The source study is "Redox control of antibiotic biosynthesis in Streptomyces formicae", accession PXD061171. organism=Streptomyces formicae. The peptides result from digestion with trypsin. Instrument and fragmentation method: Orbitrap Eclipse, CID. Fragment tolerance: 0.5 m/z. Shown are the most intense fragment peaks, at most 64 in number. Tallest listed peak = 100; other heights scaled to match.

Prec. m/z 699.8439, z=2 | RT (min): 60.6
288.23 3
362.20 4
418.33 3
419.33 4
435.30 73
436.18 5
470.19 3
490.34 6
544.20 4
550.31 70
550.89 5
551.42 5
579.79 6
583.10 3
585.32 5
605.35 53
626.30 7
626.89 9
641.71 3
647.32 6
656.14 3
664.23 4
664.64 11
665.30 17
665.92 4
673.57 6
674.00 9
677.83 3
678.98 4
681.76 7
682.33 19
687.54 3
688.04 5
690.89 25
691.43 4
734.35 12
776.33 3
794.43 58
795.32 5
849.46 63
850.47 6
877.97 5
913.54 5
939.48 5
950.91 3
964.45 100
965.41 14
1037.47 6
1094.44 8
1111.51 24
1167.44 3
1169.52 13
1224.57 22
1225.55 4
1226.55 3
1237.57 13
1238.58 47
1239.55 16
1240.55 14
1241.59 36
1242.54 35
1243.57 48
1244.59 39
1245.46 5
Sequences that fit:
#1 [TMTpro]-GGADEDDFLR, firm, 99%
Chemical formula: C53[13C]7H92N14[15N]2O22; Monoisotopic mass: 1397.6748 Da; Mass error: -1.1 ppm; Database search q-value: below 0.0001; Precursor neutral mass: 1397.673 Da
Peak annotations: 288.23 y2, 362.20 b1, 418.33 y3-NH3, 419.33 b2, 435.30 y3, 436.18 y3 isotope, 490.34 b3, 550.31 y4, 605.35 b4, 647.32 y5-H2O, 665.30 y5, 690.89 parent-H2O++, 734.35 b5, 776.33 y6-H2O, 794.43 y6, 795.32 y6 isotope, 849.46 b6, 850.47 b6 isotope, 964.45 b7, 965.41 b7 isotope, 1037.47 y9, 1094.44 b8-NH3, 1111.51 b8, 1224.57 b9, 1225.55 b9 isotope